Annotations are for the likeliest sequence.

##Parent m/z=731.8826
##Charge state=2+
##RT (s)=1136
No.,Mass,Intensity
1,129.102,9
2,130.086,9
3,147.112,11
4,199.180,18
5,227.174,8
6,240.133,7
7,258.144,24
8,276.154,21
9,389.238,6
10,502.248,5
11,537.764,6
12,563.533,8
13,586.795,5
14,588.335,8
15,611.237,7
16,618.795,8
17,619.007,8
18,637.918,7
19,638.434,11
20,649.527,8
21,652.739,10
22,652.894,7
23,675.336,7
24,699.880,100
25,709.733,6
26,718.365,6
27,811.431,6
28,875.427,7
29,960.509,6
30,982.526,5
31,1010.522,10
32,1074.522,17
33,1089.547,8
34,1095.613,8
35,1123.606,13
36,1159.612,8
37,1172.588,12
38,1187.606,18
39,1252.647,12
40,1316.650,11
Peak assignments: {"147.112": "y1 +K", "276.154": "y2 +E", "389.238": "y3 +I", "588.335": "y5 +QA", "960.509": "y8 +TRD", "1089.547": "y9 +E", "618.795": "y10++ +M(+15.99)", "675.336": "y11++ +L", "227.174": "b2 +IL", "875.427": "b7", "502.248": "b8++ +Q", "1074.522": "b9 +A", "537.764": "b9++", "1187.606": "b10 +I", "1316.650": "b11 +E", "129.102": "y1-H2O", "130.086": "y1-NH3", "258.144": "y2-H2O", "1172.588": "y10-CH4SO", "586.795": "y10-CH4SO++", "811.431": "b7-CH4SO", "1010.522": "b9-CH4SO", "1123.606": "b10-CH4SO", "1252.647": "b11-CH4SO", "199.180": "a2", "1159.612": "a10", "699.880": "parent-CH4SO++"}
Possible peptides: {"ILM(+15.99)ETRDQAIEK": 0.99}
PTMs: oxidation on M3; Molecular formula: C61H107N17O22S; Error: +0.6 ppm; Matched intensity: 79%; Cleavages seen: 9 of 11; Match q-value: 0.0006; Species: Spironucleus salmonicida; Order taken from the database: T5-D7

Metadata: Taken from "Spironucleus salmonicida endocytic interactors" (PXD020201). Sample origin: Spironucleus salmonicida. The study looks at the endocytic system of Giardia lamblia and related metamonads, including clathrin heavy chain (CHC) and light chain across lineages. For Spironucleus salmonicida, HA-tagged CHC interactors were identified by native (non-cross-linked) co-immunoprecipitation, with co-IPs from non-transgenic wild-type parasites as controls. The peptides come from proteins digested with trypsin. Analysis was carried out on Orbitrap Fusion Lumos.